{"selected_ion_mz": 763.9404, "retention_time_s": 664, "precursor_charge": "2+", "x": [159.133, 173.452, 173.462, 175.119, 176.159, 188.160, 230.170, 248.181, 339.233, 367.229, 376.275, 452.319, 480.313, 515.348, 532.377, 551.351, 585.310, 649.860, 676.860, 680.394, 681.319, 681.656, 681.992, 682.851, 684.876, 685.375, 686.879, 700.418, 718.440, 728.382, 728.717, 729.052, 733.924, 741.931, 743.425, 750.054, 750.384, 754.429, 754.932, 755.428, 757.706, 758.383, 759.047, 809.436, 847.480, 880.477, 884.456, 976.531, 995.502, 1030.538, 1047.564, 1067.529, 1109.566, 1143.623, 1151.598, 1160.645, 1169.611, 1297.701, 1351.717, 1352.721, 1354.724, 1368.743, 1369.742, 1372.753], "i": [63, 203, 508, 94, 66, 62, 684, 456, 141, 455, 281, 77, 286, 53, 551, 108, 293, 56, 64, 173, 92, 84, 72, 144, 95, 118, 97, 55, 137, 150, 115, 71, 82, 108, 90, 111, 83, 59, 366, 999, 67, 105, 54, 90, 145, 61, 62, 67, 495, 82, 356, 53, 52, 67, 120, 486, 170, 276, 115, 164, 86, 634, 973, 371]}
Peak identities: y(1) +K[TMT6plex] 376.275; y(2) +R 532.377; y(4) +AD 718.440; y(5) +E 847.480; y(6) +E 976.531; y(7) +A 1047.564; y(8) +I 1160.645; b(1) +[TMT6plex]-H 367.229; b(2) +I 480.313; b(3) +A 551.351; b(4) +E 680.394; b(5) +E 809.436; b(6) +A 880.477; b(7) +D 995.502; b(8) +R 1151.598; y(2)-NH3 515.348; y(7)-NH3 1030.538; y(8)-NH3 1143.623; a(1) 339.233; a(2) 452.319; prec-H2O^2+ 754.932; prec-NH3^2+ 755.428; tag ion 230.170
Possible identities: {"[TMT6plex]-HIAEEADRK[TMT6plex]": 0.99}
Mass error: +2.9 ppm | Intensity explained: 48% | Backbone bonds with an ion: 8 of 8

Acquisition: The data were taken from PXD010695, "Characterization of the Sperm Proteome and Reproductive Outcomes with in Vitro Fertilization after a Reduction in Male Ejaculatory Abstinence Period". Species: Homo sapiens. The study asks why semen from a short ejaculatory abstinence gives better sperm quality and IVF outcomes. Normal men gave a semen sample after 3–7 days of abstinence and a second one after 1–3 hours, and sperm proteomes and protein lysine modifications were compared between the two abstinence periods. Sample details: material: sperm from semen; clinical group: normal. Protein cleavage by trypsin. Setup: Orbitrap Fusion, HCD.